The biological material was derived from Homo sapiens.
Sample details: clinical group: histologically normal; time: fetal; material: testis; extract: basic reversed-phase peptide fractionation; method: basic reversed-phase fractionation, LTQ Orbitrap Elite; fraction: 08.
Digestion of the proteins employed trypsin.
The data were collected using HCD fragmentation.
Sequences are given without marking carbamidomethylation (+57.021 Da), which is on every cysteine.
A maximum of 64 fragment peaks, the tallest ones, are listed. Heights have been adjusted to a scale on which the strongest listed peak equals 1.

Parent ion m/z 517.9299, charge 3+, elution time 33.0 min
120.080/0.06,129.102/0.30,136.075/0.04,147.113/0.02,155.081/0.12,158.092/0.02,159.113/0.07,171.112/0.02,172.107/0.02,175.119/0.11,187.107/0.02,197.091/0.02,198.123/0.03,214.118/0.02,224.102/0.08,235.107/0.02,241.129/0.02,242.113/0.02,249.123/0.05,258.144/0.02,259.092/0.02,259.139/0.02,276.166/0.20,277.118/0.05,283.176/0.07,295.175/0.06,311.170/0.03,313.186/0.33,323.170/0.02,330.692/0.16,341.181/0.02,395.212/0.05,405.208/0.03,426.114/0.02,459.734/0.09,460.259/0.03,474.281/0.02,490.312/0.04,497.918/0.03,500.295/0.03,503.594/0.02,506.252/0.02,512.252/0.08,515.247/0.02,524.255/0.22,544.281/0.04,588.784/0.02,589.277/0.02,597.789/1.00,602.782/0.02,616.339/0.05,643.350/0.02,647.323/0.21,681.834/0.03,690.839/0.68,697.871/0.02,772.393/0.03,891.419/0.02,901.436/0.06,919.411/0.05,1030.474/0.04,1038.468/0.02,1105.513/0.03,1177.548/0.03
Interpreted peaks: 175.119 (y1 +R) | 276.166 (y2 +T) | 405.208 (y3 +E) | 330.692 (y5++ +VR) | 395.212 (y6++ +E) | 459.734 (y7++ +E) | 524.255 (y8++ +E) | 597.789 (y9++ +F) | 647.323 (y10++ +V) | 690.839 (y11++ +S) | 172.107 (b1 +(+43.01)-K) | 259.139 (b2 +S) | 158.092 (y1-NH3) | 544.281 (y4-NH3) | 643.350 (y5-NH3) | 772.393 (y6-NH3) | 901.436 (y7-NH3) | 1030.474 (y8-NH3) | 515.247 (y8-H2O++) | 1177.548 (y9-NH3) | 588.784 (y9-H2O++) | 589.277 (y9-NH3++) | 681.834 (y11-H2O++) | 241.129 (b2-H2O) | 242.113 (b2-NH3) | 341.181 (b3-NH3) | 512.252 (prec-NH3+++) | 159.113 (internal SV-CO) | 187.107 (internal SV) | 249.123 (internal FE-CO) | 259.092 (internal EE) | 277.118 (internal FE) | 120.080 (immonium F)
Best match: (+43.01)-KSVFEEEVRETR (secure)
Molecular formula: C65H106N20O24; Calculated monoisotopic mass: 1550.7689 Da; Precursor error: -0.7 ppm; Backbone bonds with an ion: 10 of 11; Protein: Lamin-B2 (LMNB2, Q03252); Protein positions: 223-234; Species: Homo sapiens; Precursor neutral mass: 1550.768 Da; Residues whose order the peaks leave open: V8-R9